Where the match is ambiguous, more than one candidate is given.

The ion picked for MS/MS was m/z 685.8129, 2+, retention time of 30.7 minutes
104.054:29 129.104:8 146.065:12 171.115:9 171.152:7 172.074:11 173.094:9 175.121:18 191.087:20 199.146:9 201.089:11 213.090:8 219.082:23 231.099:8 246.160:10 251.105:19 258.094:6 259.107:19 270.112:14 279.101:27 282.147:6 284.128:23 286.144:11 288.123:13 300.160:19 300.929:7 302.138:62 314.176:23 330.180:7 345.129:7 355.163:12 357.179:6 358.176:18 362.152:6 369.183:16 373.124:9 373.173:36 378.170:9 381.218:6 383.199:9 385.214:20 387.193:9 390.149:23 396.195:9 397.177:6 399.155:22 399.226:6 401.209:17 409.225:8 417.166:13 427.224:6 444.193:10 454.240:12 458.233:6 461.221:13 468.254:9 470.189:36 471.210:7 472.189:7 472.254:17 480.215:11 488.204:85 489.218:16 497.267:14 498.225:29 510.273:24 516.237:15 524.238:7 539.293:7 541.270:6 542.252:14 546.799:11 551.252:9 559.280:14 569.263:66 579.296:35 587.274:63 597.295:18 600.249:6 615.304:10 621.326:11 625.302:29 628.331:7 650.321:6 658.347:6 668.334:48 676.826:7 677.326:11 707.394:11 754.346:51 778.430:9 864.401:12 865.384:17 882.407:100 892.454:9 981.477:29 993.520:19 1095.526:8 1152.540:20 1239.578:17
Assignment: MSGNVQEDTYAR
Match probability: 99%
Elemental formula: C55H87N17O22S | Theoretical neutral mass: 1369.5932 Da | Precursor mass error: +13.1 ppm | Share of listed intensity explained: 32% | Cleavages seen: 11 of 11 | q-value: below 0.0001 | Measured neutral mass: 1369.611 Da
What each peak is:
| m/z | ion |
|---|---|
| 882.407 | y7 |
| 754.346 | y6 |
| 104.054 | imm(M) |
| 625.302 | y5 |
| 981.477 | y8 |
| 510.273 | y4 |
| 390.149 | b4 |
| 219.082 | b2 |
| 1152.540 | y10 |
| 191.087 | a2 |
| 259.107 | internal SGN |
| 358.176 | internal SGNV |
| 175.121 | y1 |
| 865.384 | y7-NH3 |
| 1239.578 | y11 |
| 489.218 | b5 |
| 461.221 | a5 |
| 864.401 | y7-H2O |
| 246.160 | y2 |
| 373.124 | b4-NH3 |
| 409.225 | y3 |
| 1095.526 | y9 |
| 471.210 | b5-H2O |
| 472.189 | b5-NH3 |
| 258.094 | b3-H2O |
| 600.249 | b6-NH3 |
| 357.179 | internal VQE |
| 362.152 | a4 |
Probably co-isolated: DYVTNAKPSGYR, charge 2, m/z 685.85; its peaks: b2 279.101, b3 378.170, y5 579.296, y6 707.394, y7 778.430, y9 993.520

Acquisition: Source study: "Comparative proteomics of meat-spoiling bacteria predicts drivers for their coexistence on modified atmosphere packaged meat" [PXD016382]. The sample: material: bacterial cells; medium: meat simulation medium; time: exponential growth phase. Proteins were proteolysed with trypsin. The spectra come from Q Exactive HF-X, and fragmentation was by HCD.